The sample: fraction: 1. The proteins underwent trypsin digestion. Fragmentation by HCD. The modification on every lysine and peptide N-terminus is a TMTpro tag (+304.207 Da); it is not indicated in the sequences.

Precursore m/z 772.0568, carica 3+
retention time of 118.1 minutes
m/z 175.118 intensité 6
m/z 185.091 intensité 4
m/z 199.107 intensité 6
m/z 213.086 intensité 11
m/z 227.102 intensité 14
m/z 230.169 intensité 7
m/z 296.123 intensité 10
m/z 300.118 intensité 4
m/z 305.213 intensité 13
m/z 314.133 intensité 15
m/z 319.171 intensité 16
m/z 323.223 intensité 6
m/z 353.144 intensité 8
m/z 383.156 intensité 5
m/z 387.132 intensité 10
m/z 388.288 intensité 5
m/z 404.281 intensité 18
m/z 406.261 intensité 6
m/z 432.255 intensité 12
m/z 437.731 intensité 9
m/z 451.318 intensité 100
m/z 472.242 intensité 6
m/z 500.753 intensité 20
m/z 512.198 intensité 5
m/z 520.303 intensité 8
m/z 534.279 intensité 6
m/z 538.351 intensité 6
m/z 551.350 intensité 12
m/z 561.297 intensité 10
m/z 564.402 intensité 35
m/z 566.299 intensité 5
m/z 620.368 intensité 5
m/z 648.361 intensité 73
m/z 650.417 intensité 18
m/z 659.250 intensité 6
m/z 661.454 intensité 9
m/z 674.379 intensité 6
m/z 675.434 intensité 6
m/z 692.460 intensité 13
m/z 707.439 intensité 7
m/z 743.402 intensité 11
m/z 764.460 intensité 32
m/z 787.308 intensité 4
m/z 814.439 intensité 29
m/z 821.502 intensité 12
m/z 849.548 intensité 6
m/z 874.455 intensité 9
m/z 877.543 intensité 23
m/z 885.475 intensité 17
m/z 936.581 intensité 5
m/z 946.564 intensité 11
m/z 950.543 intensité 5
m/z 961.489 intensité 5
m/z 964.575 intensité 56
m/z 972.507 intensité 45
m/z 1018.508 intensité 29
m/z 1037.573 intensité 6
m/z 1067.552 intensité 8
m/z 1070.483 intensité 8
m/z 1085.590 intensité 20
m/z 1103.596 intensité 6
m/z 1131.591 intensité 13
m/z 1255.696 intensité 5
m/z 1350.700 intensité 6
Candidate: TNQPESGLLSAAS[Phospho]LEIGSR, confident
Mods: phosphorylation on S13
Formula: C88[13C]7H162N25[15N]2O37P
Assignments:
175.118  y1
296.123  PES-H2O internal
305.213  intact tag
314.133  PES internal
319.171  y3
406.261  b1
432.255  y4
520.303  b2
561.297  y5
620.368  a3
648.361  b3
674.379  y6
743.402  y7-H3PO4
814.439  y8-H3PO4
874.455  b5
885.475  y9-H3PO4
961.489  b6
972.507  y10-H3PO4
1018.508  b7
1070.483  y10
1085.590  y11-H3PO4
1103.596  a8
1131.591  b8
1255.696  y13-H3PO4